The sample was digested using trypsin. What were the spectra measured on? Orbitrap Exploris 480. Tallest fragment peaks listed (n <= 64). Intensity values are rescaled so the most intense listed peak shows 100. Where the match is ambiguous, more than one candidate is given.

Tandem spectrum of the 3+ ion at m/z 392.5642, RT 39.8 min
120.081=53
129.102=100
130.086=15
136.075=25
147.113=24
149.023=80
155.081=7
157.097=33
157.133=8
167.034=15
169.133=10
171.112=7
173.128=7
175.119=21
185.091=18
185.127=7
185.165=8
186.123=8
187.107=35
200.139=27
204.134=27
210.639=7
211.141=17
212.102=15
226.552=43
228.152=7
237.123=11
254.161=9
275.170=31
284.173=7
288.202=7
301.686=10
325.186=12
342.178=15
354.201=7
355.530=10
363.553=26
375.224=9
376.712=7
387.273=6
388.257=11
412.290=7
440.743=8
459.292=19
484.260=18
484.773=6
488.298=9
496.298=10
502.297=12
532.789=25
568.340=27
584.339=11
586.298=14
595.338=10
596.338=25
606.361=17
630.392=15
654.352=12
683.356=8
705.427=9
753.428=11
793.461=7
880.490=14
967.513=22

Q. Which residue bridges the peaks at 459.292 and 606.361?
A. Taking the difference yields 147.069, in agreement with phenylalanine (F), residue mass 147.068.

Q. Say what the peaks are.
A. 147.113 = y1; 204.134 = y2; 275.170 = y3; 388.257 = y4; 459.292 = y5; 606.361 = y6; 705.427 = y7; 496.298 = y10++; 363.553 = y11+++; 185.091 = b2; 129.102 = y1-H2O; 130.086 = y1-NH3; 186.123 = y2-H2O; 187.107 = y2-NH3; 157.097 = a2; 120.081 = F immonium

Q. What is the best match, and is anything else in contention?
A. SPGTKVFALAGK
Estimated confidence: firm, 99%